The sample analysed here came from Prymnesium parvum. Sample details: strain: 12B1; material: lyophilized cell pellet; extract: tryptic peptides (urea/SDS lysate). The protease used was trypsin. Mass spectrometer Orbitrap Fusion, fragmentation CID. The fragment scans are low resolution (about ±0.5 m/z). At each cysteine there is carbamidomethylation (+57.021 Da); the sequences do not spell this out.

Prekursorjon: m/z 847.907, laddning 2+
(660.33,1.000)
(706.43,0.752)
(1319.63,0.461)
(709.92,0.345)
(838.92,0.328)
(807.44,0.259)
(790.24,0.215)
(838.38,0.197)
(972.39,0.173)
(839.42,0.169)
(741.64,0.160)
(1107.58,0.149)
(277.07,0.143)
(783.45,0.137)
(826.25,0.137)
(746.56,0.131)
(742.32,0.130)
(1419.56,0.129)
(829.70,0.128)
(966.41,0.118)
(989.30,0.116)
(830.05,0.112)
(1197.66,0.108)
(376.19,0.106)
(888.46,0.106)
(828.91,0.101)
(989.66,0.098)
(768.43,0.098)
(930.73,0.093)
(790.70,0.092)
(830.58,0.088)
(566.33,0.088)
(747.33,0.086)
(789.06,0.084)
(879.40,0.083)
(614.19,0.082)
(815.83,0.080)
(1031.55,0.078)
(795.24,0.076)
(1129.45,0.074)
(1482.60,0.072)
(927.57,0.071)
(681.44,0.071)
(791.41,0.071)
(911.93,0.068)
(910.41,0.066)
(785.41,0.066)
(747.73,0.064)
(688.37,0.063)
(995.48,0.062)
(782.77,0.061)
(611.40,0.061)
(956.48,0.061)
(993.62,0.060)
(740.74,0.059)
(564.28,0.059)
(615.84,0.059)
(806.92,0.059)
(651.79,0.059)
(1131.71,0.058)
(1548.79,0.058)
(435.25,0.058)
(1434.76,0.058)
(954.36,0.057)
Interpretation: FEVPDNWTPPVHEK [0.99]
Chemical formula: C79H111N19O23 | Calculated monoisotopic mass: 1693.8100 Da | Intensity explained: 49% | Cleavages seen: 8 of 13 | Measured neutral mass: 1693.799 Da | Order not fixed by the main ion series: F1-E2, P4-D5, P9-H12
Interpreted peaks:
| m/z | ion |
|---|---|
| 277.07 | b2 |
| 376.19 | b3 |
| 660.33 | y11++ |
| 688.37 | y6-H2O |
| 706.43 | y6 |
| 709.92 | y12++ |
| 807.44 | y7 |
| 838.92 | p-H2O++ |
| 888.46 | b7 |
| 972.39 | b8-NH3 |
| 989.30 | b8 |
| 993.62 | y8 |
| 1107.58 | y9 |
| 1319.63 | y11 |
| 1419.56 | b12 |
| 1548.79 | b13 |